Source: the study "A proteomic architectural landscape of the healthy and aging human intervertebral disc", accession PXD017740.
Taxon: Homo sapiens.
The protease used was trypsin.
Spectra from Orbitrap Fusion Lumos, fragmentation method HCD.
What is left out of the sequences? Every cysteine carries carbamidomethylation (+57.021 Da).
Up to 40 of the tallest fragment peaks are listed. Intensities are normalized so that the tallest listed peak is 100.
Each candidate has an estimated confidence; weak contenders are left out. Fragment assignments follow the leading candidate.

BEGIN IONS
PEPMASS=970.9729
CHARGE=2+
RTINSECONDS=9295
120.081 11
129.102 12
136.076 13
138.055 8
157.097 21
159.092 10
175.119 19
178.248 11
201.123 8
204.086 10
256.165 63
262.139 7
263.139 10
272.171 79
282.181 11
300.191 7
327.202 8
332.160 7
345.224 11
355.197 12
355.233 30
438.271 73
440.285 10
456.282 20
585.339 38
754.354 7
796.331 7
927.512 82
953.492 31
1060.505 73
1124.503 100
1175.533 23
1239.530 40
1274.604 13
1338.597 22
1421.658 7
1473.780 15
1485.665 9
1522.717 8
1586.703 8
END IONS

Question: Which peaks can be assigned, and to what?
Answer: 120.081 [imm. F], 129.102 [a1], 157.097 [b1], 175.119 [y1], 201.123 [internal VT], 256.165 [b2], 282.181 [internal VVT-H2O], 300.191 [internal VVT], 345.224 [y3], 355.233 [b3], 438.271 [b4-H2O], 456.282 [b4], 585.339 [b5-H2O], 754.354 [y6], 1060.505 [y10-CH4SO], 1124.503 [y10], 1175.533 [y11-CH4SO], 1239.530 [y11], 1274.604 [y12-CH4SO], 1338.597 [y12], 1421.658 [y13-CH4SO], 1485.665 [y13], 1522.717 [y14-CH4SO], 1586.703 [y14]

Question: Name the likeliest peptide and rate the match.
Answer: [Carbamyl]-LVVTFVDPSGEFM[Oxidation]DAVR [0.90]

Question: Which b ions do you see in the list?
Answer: b1, b2, b3 and b4.

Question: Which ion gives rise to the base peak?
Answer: m/z 1124.503 is due to y10, that is, the last 10 residues (PSGEFMDAVR), charge 1+.

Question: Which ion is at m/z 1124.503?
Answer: The peak at m/z 1124.503 is assigned to y10, which represents the last 10 residues (PSGEFMDAVR), charge 1+.

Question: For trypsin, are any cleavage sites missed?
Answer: No.